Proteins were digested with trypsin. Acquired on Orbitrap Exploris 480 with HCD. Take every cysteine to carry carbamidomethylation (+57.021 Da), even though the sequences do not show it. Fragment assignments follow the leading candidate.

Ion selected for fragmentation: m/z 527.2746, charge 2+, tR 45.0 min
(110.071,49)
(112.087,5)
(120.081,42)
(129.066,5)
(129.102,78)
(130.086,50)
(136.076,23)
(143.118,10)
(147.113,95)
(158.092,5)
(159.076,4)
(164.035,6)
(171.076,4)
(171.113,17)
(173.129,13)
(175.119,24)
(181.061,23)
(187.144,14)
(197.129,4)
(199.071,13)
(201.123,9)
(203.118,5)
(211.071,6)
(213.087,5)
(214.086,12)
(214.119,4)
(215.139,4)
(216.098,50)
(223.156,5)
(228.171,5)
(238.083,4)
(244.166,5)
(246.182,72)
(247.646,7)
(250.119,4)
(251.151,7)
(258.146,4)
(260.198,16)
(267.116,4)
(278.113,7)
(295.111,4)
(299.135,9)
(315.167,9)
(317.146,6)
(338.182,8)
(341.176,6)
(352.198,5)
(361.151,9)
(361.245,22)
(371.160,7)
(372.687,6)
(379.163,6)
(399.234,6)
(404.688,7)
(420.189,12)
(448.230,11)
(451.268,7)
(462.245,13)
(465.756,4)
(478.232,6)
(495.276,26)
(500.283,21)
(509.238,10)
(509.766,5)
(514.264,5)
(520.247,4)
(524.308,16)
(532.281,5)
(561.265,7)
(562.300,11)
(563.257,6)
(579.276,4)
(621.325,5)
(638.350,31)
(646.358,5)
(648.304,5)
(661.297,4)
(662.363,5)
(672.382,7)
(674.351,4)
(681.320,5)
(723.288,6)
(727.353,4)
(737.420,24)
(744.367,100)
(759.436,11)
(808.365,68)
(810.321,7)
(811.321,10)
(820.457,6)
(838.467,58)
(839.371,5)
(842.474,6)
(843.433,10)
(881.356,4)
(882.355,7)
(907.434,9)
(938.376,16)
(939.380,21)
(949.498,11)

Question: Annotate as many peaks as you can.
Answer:
147.113	y1
246.182	y2
646.358	y5
759.436	y6
295.111	b2
808.365	b6
404.688	b6^2
907.434	b7
129.102	y1-H2O
130.086	y1-NH3
228.171	y2-H2O
315.167	y5-NH3^2
842.474	y7-CH4SO
744.367	b6-CH4SO
843.433	b7-CH4SO
267.116	a2
495.276	precursor-CH4SO^2
399.234	int. LRE
514.264	int. LRED
112.087	imm R-NH3
120.081	imm F

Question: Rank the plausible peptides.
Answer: FM(+15.99)LREDVK
Probability correct: 85%

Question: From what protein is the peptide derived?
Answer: AMP-binding protein (GQ588_09185, A0A857DHM1), residues 307 to 314.

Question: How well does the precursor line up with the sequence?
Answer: Since the calculated m/z is 527.2735, the error works out to +2.1 ppm.

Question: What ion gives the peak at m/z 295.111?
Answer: m/z 295.111 represents b2, namely the first 2 residues (FM), charge 1+.

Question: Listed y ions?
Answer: y1, y2, y5 and y6.